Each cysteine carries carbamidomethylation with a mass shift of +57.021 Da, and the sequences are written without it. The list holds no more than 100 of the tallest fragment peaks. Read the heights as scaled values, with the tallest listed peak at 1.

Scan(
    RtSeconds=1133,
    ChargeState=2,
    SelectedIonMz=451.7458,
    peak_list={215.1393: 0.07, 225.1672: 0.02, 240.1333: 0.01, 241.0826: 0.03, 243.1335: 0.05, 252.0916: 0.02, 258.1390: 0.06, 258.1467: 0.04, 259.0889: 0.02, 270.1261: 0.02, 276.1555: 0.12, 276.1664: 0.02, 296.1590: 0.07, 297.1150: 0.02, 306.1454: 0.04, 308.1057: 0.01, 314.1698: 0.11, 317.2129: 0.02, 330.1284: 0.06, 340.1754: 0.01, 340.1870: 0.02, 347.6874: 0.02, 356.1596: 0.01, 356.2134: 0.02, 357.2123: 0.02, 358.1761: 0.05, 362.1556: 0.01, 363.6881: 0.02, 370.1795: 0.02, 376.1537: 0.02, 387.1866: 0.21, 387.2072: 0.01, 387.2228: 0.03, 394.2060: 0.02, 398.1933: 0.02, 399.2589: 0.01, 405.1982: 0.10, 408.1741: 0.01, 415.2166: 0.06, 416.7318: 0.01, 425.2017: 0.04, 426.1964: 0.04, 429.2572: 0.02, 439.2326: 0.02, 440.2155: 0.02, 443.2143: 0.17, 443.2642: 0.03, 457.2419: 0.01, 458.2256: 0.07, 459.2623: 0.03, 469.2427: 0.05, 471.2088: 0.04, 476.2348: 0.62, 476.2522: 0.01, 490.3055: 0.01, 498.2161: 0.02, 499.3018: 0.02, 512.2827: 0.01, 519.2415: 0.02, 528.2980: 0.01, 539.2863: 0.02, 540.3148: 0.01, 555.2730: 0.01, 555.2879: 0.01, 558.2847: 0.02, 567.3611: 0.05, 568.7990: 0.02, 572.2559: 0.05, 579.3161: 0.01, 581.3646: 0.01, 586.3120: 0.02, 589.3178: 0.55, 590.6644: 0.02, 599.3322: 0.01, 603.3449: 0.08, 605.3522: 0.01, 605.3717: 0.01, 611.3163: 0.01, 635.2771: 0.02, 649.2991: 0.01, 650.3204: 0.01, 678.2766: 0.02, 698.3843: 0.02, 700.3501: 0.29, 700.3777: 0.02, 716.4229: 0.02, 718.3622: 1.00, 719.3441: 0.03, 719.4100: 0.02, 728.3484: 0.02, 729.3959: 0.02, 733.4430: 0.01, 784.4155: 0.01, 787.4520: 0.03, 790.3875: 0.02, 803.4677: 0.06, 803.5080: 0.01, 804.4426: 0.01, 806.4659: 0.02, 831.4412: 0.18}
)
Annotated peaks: 276.1555 -> y2+ +EK; 405.1982 -> y3+ +E; 476.2348 -> y4+ +A; 589.3178 -> y5+ +I; 718.3622 -> y6+ +E; 831.4412 -> y7+ +L; 314.1698 -> b3+ +ALE; 258.1467 -> y2-H2O+; 387.1866 -> y3-H2O+; 458.2256 -> y4-H2O+; 700.3501 -> y6-H2O+; 296.1590 -> b3-H2O+; 215.1393 -> int. LE-CO; 243.1335 -> int. LE; 330.1284 -> int. AEE; 443.2143 -> int. EIAE
Call: ALEIAEEK
Posterior probability: 0.99
Elemental formula: C39H67N9O15
Bond coverage: 6 of 7
Species: Brucella abortus
Observed mass: 901.477 Da
Order not fixed by the main ion series: E7-K8

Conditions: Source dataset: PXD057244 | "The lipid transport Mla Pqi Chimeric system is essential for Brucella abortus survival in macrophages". This sample is of Brucella abortus origin. Sample conditions: material: cell lysate; extract: Strep-tag affinity pull-down of MpcA (MagStrep XT beads). Protein cleavage by trypsin. MS instrument: timsTOF Pro.